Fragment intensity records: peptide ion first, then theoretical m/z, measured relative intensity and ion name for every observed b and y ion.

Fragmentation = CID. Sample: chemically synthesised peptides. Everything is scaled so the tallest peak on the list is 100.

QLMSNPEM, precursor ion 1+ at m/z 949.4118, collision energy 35
(373.190, 11%) <b3>|(376.154, 100%) <y3>|(460.222, 2%) <b4>|
(490.197, 19%) <y4>|(574.265, 53%) <b5>|(577.229, 15%) <y5>|
(671.318, 17%) <b6>|(708.269, 22%) <y6>|(800.361, 41%) <b7>|
(821.353, 10%) <y7>

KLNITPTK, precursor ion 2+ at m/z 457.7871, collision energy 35
(147.113, 14%) <y1>|(242.186, 15%) <b2>|(248.160, 7%) <y2>|
(334.211, 1%) <b6 2+>|(337.198, 1%) <y6 2+>|(345.213, 37%) <y3>|
(356.229, 5%) <b3>|(384.734, 5%) <b7 2+>|(393.740, 6%) <y7 2+>|
(446.261, 42%) <y4>|(469.313, 10%) <b4>|(559.345, 14%) <y5>|
(570.361, 19%) <b5>|(667.414, 3%) <b6>|(673.388, 89%) <y6>|
(768.461, 32%) <b7>|(786.472, 100%) <y7>

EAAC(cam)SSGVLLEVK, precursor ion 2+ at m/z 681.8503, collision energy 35
(201.087, 1%) <b2>|(246.181, 21%) <y2>|(272.124, 5%) <b3>|
(375.224, 46%) <y3>|(432.155, 8%) <b4>|(488.308, 55%) <y4>|
(519.187, 4%) <b5>|(546.292, 34%) <y10 2+>|(581.810, 40%) <y11 2+>|
(601.392, 83%) <y5>|(606.219, 6%) <b6>|(617.329, 2%) <y12 2+>|
(700.460, 12%) <y6>|(757.482, 54%) <y7>|(762.309, 13%) <b8>|
(844.514, 53%) <y8>|(875.393, 12%) <b9>|(931.546, 100%) <y9>|
(988.477, 19%) <b10>|(1091.577, 29%) <y10>|(1117.519, 14%) <b11>|
(1162.614, 14%) <y11>|(1216.588, 12%) <b12>

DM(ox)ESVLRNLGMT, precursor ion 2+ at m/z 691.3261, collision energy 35
(251.106, 5%) <y2>|(263.070, 4%) <b2>|(308.127, 3%) <y3>|
(392.112, 4%) <b3>|(421.212, 3%) <y4>|(479.144, 3%) <b4>|
(481.224, 2%) <b8 2+>|(535.254, 6%) <y5>|(537.766, 4%) <b9 2+>|
(560.295, 12%) <y10 2+>|(566.277, 23%) <b10 2+>|(578.213, 7%) <b5>|
(631.797, 100%) <b11 2+>|(633.813, 7%) <y11 2+>|(804.440, 23%) <y7>|
(847.398, 14%) <b7>|(903.508, 6%) <y8>|(961.441, 7%) <b8>|
(990.540, 6%) <y9>|(1074.525, 41%) <b9>|(1119.583, 6%) <y10>|
(1131.546, 23%) <b10>|(1262.587, 2%) <b11>

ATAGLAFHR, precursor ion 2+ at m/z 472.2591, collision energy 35
(173.092, 6%) <b2>|(175.119, 31%) <y1>|(244.129, 3%) <b3>|
(265.645, 2%) <y4 2+>|(301.151, 7%) <b4>|(312.178, 15%) <y2>|
(322.187, 5%) <y5 2+>|(350.698, 21%) <y6 2+>|(385.203, 5%) <b8 2+>|
(386.217, 100%) <y7 2+>|(414.235, 14%) <b5>|(436.741, 25%) <y8 2+>|
(459.246, 42%) <y3>|(485.272, 5%) <b6>|(530.283, 68%) <y4>|
(632.340, 3%) <b7>|(643.367, 16%) <y5>|(700.389, 29%) <y6>|
(769.399, 13%) <b8>|(771.426, 31%) <y7>

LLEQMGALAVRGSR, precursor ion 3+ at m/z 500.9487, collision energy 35
(227.175, 13%) <b2>|(287.675, 1%) <y5 2+>|(323.193, 3%) <y6 2+>|
(356.218, 3%) <b3>|(379.735, 5%) <y7 2+>|(415.254, 2%) <y8 2+>|
(443.764, 33%) <y9 2+>|(484.277, 3%) <b4>|(509.285, 13%) <y10 2+>|
(573.314, 36%) <y11 2+>|(615.317, 5%) <b5>|(620.348, 2%) <b12 2+>|
(637.835, 100%) <y12 2+>|(694.377, 15%) <y13 2+>

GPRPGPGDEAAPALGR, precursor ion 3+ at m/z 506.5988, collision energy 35
(232.140, 2%) <y2>|(257.161, 36%) <y5 2+>|(292.679, 8%) <y6 2+>|
(311.183, 5%) <b3>|(328.198, 1%) <y7 2+>|(345.224, 6%) <y3>|
(367.683, 7%) <b8 2+>|(416.262, 7%) <y4>|(432.204, 22%) <b9 2+>|
(465.257, 1%) <b5>|(467.723, 48%) <b10 2+>|(513.314, 100%) <y5>|
(551.767, 3%) <b12 2+>|(584.352, 21%) <y6>|(587.286, 3%) <b13 2+>|
(604.307, 4%) <y13 2+>|(619.331, 1%) <b7>|(643.828, 6%) <b14 2+>|
(655.389, 11%) <y7>|(734.358, 4%) <b8>|(784.431, 1%) <y8>|
(863.401, 3%) <b9>|(934.438, 4%) <b10>|(1005.475, 13%) <b11>

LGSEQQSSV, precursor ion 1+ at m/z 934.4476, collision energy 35
(292.150, 9%) <y3>|(387.187, 4%) <b4>|(420.209, 18%) <y4>|
(515.246, 37%) <b5>|(548.267, 20%) <y5>|(643.305, 100%) <b6>|
(677.310, 16%) <y6>|(730.337, 89%) <b7>|(764.342, 41%) <y7>|
(817.369, 96%) <b8>|(821.364, 5%) <y8>

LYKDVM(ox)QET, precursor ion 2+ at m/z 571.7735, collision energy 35
(249.108, 14%) <y2>|(277.155, 7%) <b2>|(377.167, 6%) <y3>|
(405.250, 8%) <b3>|(447.723, 6%) <b7 2+>|(512.244, 100%) <b8 2+>|
(515.232, 4%) <y8 2+>|(520.277, 3%) <b4>|(524.202, 15%) <y4>|
(619.345, 20%) <b5>|(623.271, 1%) <y5>|(738.297, 10%) <y6>|
(766.380, 13%) <b6>|(866.392, 27%) <y7>|(894.439, 11%) <b7>|
(1023.482, 10%) <b8>|(1029.456, 1%) <y8>

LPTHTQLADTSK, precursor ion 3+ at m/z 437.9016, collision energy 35
(211.144, 3%) <b2>|(234.145, 1%) <y2>|(261.132, 1%) <y5 2+>|
(275.653, 1%) <b5 2+>|(317.674, 3%) <y6 2+>|(335.193, 9%) <y3>|
(339.682, 7%) <b6 2+>|(396.224, 6%) <b7 2+>|(432.227, 11%) <y8 2+>|
(449.251, 2%) <b4>|(450.219, 6%) <y4>|(489.256, 5%) <b9 2+>|
(500.757, 4%) <y9 2+>|(521.257, 12%) <y5>|(539.780, 2%) <b10 2+>|
(550.298, 2%) <b5>|(551.280, 23%) <y10 2+>|(599.807, 100%) <y11 2+>|
(634.341, 10%) <y6>|(678.357, 3%) <b6>|(762.399, 1%) <y7>|
(863.447, 2%) <y8>

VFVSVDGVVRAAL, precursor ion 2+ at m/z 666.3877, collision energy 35
(203.139, 2%) <y2>|(247.144, 11%) <b2>|(274.176, 6%) <y3>|
(314.711, 1%) <y6 2+>|(346.213, 7%) <b3>|(400.735, 2%) <y8 2+>|
(430.277, 34%) <y4>|(433.245, 6%) <b4>|(493.785, 2%) <y10 2+>|
(529.346, 61%) <y5>|(532.313, 9%) <b5>|(543.319, 14%) <y11 2+>|
(565.322, 99%) <b11 2+>|(600.840, 100%) <b12 2+>|(616.854, 6%) <y12 2+>|
(628.414, 7%) <y6>|(647.340, 10%) <b6>|(685.436, 26%) <y7>|
(704.361, 2%) <b7>|(800.462, 50%) <y8>|(803.430, 10%) <b8>|
(899.531, 11%) <y9>|(902.498, 11%) <b9>|(986.563, 29%) <y10>|
(1058.599, 26%) <b10>|(1085.631, 16%) <y11>|(1129.636, 17%) <b11>|
(1200.674, 4%) <b12>

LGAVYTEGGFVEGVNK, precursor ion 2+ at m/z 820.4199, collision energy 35
(242.150, 4%) <b3>|(261.156, 12%) <y2>|(341.218, 6%) <b4>|
(360.224, 6%) <y3>|(417.246, 25%) <y4>|(425.227, 1%) <y8 2+>|
(504.282, 12%) <b5>|(518.259, 3%) <y10 2+>|(546.288, 33%) <y5>|
(568.783, 3%) <y11 2+>|(605.329, 6%) <b6>|(645.357, 23%) <y6>|
(650.314, 11%) <y12 2+>|(699.849, 10%) <y13 2+>|(734.372, 17%) <b7>|
(735.367, 10%) <y14 2+>|(763.878, 8%) <y15 2+>|(791.393, 18%) <b8>|
(792.425, 32%) <y7>|(848.415, 5%) <b9>|(849.446, 29%) <y8>|
(906.468, 87%) <y9>|(995.483, 11%) <b10>|(1035.510, 46%) <y10>|
(1094.552, 19%) <b11>|(1136.558, 100%) <y11>|(1223.594, 17%) <b12>|
(1280.616, 5%) <b13>|(1299.622, 80%) <y12>|(1379.684, 23%) <b14>|
(1398.690, 5%) <y13>|(1493.727, 6%) <b15>

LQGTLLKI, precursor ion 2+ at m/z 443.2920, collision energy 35
(132.102, 4%) <y1>|(242.150, 42%) <b2>|(260.197, 16%) <y2>|
(299.171, 2%) <b3>|(373.281, 5%) <y3>|(377.745, 16%) <b7 2+>|
(386.750, 12%) <y7 2+>|(400.219, 4%) <b4>|(486.365, 4%) <y4>|
(513.303, 4%) <b5>|(587.413, 4%) <y5>|(626.387, 21%) <b6>|
(644.434, 100%) <y6>|(754.482, 20%) <b7>|(772.493, 7%) <y7>

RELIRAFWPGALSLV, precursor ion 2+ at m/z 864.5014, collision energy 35
(286.151, 5%) <b2>|(399.235, 2%) <b3>|(431.286, 1%) <y4>|
(512.319, 9%) <b4>|(536.806, 10%) <b8 2+>|(559.345, 2%) <y6>|
(585.333, 4%) <b9 2+>|(608.846, 5%) <y11 2+>|(613.843, 11%) <b10 2+>|
(649.362, 30%) <b11 2+>|(656.398, 51%) <y7>|(668.420, 16%) <b5>|
(705.904, 40%) <b12 2+>|(739.457, 5%) <b6>|(749.420, 85%) <b13 2+>|
(786.451, 4%) <y14 2+>|(805.962, 100%) <b14 2+>|(842.477, 39%) <y8>|
(886.526, 6%) <b7>|(1072.605, 26%) <b8>|(1216.684, 8%) <y11>|
(1226.679, 1%) <b10>|(1297.716, 2%) <b11>|(1329.768, 8%) <y12>|
(1410.800, 1%) <b12>|(1442.852, 20%) <y13>|(1571.894, 18%) <y14>